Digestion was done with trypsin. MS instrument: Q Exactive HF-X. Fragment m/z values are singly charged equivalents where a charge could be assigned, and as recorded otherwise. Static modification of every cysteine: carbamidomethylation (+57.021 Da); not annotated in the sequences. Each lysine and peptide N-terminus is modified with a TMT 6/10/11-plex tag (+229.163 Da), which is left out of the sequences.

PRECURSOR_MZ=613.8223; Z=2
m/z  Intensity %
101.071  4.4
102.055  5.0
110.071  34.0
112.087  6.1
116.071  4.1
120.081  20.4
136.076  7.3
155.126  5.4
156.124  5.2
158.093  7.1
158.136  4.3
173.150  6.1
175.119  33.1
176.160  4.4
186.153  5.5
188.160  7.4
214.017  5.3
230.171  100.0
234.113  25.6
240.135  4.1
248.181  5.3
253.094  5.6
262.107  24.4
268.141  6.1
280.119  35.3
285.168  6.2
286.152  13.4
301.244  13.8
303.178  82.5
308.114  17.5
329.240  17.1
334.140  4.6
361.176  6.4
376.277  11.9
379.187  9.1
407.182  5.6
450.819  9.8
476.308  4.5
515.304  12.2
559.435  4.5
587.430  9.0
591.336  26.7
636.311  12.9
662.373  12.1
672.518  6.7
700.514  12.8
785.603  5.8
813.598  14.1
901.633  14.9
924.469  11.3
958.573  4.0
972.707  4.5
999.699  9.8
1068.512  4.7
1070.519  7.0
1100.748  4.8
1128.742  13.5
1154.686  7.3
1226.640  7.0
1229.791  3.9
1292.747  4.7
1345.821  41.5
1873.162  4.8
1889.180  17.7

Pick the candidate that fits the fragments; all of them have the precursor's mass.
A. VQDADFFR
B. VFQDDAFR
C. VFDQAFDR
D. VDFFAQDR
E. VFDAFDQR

E. Matched b and y ions stand at 2 for A, 3 for B, 5 for C, 4 for D and 8 for E.

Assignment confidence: very strong, 99%
Peak identities: Q immonium = 101.071 | R-NH3 immonium = 112.087 | F immonium = 120.081 | y1-NH3+ = 158.093 | y1+ = 175.119 | intact tag = 230.171 | y2-H2O+ = 285.168 | y2-NH3+ = 286.152 | a1+ = 301.244 | y2+ = 303.178 | b1+ = 329.240 | int. FDA = 334.140 | b2+ = 476.308 | b3+ = 591.336 | y5+ = 636.311 | b4+ = 662.373 | b6+ = 924.469 | prec+ = 1226.640